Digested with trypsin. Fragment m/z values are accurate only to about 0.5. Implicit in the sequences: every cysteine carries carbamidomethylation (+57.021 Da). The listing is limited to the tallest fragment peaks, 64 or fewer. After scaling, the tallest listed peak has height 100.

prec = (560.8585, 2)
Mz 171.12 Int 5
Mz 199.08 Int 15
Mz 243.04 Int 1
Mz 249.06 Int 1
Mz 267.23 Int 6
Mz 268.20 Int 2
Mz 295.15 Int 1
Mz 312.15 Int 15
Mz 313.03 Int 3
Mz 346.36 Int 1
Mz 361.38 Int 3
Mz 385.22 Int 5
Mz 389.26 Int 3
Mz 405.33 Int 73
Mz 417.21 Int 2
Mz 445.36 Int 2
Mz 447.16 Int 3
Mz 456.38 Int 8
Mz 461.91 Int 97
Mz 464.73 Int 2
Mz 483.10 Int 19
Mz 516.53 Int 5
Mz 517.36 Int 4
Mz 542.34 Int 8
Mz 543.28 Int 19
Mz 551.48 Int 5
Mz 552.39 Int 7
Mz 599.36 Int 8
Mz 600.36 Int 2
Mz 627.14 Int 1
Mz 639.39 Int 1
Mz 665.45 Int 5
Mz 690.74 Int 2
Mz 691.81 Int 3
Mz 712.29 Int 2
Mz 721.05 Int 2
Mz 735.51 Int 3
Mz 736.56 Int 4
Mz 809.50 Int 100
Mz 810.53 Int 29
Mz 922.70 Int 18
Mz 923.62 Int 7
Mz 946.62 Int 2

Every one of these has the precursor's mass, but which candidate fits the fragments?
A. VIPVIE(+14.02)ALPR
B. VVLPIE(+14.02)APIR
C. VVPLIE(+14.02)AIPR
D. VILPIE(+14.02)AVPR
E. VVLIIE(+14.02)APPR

VVLPIE(+14.02)APIR, choice B. b and y ions matched to peaks: 7 for A, 13 for B, 10 for C, 1 for D and 7 for E.

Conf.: high, 90%
Annotated peaks: 385.22 = y3, 456.38 = y4, 599.36 = y5, 712.29 = y6, 809.50 = y7, 405.33 = y7++, 922.70 = y8, 461.91 = y8++, 199.08 = b2, 312.15 = b3, 665.45 = b6, 736.56 = b7, 946.62 = b9, 171.12 = a2, 600.36 = y5 iso1, 810.53 = y7 iso1, 923.62 = y8 iso1